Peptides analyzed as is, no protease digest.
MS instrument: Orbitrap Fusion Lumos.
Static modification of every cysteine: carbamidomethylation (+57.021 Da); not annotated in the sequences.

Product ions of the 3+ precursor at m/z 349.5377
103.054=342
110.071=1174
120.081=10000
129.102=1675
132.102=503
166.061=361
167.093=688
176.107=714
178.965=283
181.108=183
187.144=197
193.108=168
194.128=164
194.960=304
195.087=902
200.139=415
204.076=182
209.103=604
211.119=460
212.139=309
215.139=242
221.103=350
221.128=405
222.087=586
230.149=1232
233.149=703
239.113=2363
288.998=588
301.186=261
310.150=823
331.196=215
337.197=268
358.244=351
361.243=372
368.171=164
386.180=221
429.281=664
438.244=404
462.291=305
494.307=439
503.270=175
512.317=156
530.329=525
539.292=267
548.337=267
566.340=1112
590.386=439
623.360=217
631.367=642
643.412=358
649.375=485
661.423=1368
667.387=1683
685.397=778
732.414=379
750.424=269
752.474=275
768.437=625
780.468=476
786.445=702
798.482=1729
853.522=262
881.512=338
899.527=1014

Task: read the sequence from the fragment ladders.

Since the precursor at m/z 349.5377 has charge 3+, its neutral mass is 1045.591 Da.

y ions, from the C-terminus, starting at water plus a proton (19.018):
y1 132.102: +113.084 = L/I
y2 233.149: +101.047 = T
y3 361.243: +128.094 = K
y4 462.291: +101.048 = T
y5 590.386: +128.095 = K
y6 661.423: +71.037 = A
y7 798.482: +137.059 = H
y8 899.527: +101.045 = T
From the last y ion to the whole peptide (MH+): 147.07 = F

With a calculated mass of 1045.592 Da, FTHAKTKTL is the matched peptide. The mass differences alone cannot distinguish L from I.

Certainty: 0.99
Fragment ions: 132.10 (y1); 233.15 (y2); 361.24 (y3); 462.29 (y4); 590.39 (y5); 661.42 (y6); 798.48 (y7); 899.53 (y8); 386.18 (b3); 215.14 (y2-18); 643.41 (y6-18); 780.47 (y7-18); 881.51 (y8-18); 368.17 (b3-18); 221.13 (a2); 181.11 (internal HA-28); 200.14 (internal AK); 209.10 (internal HA); 211.12 (internal TH-28); 212.14 (internal KT-18); 221.10 (internal TH-18); 230.15 (internal KT); 239.11 (internal TH); 301.19 (internal AKT); 310.15 (internal THA); 331.20 (internal TKT); 337.20 (internal HAK); 358.24 (internal KTK); 429.28 (internal AKTK); 438.24 (internal THAK); 110.07 (H immonium); 120.08 (F immonium)